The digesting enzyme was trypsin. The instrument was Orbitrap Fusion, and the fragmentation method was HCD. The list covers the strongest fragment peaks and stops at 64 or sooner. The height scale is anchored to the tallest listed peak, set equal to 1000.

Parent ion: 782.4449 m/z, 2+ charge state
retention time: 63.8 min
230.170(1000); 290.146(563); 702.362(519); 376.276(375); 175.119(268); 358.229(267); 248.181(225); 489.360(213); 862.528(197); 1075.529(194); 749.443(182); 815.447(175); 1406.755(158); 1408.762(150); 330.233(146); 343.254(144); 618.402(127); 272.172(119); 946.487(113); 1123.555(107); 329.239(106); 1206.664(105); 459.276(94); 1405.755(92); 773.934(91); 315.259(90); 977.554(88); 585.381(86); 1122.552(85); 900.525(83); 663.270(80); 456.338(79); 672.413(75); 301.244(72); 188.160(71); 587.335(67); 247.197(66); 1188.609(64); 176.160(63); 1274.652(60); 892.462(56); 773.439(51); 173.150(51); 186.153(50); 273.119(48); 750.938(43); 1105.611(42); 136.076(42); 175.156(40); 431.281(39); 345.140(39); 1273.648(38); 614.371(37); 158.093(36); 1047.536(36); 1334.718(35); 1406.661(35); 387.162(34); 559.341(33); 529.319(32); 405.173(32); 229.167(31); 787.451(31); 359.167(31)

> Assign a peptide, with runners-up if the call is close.
1. [TMT6plex]-QTQDIMELK[TMT6plex] 0.99

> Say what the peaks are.
376.276 -> y1; 489.360 -> y2; 618.402 -> y3; 749.443 -> y4; 862.528 -> y5; 977.554 -> y6; 1105.611 -> y7; 1206.664 -> y8; 358.229 -> b1; 459.276 -> b2; 587.335 -> b3; 702.362 -> b4; 815.447 -> b5; 946.487 -> b6; 1075.529 -> b7; 1188.609 -> b8; 330.233 -> a1; 431.281 -> a2; 559.341 -> a3; 787.451 -> a5; 1047.536 -> a7; 773.439 -> precursor-H2O^2; 773.934 -> precursor-NH3^2; 345.140 -> TQD internal; 230.170 -> cleaved tag

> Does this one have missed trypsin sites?
Missed sites: 0.